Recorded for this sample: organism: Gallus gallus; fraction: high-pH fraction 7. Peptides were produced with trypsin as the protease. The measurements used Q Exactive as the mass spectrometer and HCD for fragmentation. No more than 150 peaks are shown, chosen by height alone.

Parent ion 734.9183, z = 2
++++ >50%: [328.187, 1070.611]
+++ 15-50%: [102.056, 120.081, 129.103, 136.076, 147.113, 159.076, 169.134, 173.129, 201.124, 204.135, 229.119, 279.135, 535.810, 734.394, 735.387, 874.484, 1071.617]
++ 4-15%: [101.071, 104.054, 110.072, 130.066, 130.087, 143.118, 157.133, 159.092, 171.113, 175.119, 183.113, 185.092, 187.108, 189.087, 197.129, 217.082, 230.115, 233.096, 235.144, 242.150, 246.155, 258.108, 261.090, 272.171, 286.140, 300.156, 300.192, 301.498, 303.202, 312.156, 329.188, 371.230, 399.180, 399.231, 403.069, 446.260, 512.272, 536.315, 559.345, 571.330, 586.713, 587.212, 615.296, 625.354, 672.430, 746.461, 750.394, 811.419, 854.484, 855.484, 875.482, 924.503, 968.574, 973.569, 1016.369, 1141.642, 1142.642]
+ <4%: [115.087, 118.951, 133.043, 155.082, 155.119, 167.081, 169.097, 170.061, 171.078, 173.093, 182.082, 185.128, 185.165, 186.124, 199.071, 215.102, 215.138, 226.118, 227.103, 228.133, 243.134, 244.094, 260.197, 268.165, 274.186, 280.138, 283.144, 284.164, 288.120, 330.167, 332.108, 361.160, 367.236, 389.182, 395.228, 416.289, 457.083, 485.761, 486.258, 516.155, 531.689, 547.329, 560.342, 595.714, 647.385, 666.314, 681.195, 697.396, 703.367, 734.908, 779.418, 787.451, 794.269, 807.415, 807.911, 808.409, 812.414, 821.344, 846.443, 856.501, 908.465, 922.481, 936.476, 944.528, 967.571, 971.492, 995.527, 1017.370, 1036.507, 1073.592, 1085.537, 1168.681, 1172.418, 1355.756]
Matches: {"LDVAPVSDIIE[Carbamidomethyl]IK": "leaning", "LDVAPVSDIIEIK[Carbamidomethyl]": "doubtful"}
Positional isomers that this scan does not fully resolve.
Fragment assignments under the best match:
129.10	y1-18
130.09	y1-17
147.11	y1
201.12	a2
229.12	b2
260.20	y2
268.17	internal VAP
284.16	internal PVS
286.14	internal DVA
300.19	a3
328.19	b3
329.19	b3 iso1
367.24	internal VAPV
371.23	a4
399.23	b4
446.26	y3
512.27	internal PVSDI
535.81	y9(2+)
536.32	y9(2+) iso1
559.35	y4
571.33	y10(2+)
625.35	internal PVSDII
672.43	y5
787.45	y6
874.48	y7
875.48	y7 iso1
973.57	y8
1070.61	y9
1071.62	y9 iso1
1141.64	y10
1142.64	y10 iso1
1355.76	y12